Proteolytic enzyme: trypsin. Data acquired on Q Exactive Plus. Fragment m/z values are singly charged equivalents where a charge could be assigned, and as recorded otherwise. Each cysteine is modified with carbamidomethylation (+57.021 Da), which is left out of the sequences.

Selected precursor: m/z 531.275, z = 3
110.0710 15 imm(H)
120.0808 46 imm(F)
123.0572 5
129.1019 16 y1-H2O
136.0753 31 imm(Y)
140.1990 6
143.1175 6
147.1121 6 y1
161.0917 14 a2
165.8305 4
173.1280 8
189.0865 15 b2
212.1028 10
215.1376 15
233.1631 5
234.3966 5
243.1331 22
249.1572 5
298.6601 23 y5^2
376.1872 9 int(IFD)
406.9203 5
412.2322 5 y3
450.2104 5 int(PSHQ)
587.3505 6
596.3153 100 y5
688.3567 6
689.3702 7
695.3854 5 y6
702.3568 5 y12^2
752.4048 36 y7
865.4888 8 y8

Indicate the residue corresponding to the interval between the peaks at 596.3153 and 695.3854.
The gap is 99.0701, which matches valine (V), residue mass 99.0684.

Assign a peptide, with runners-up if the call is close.
TSIFDYIGVPSHQK
Estimated confidence: 99%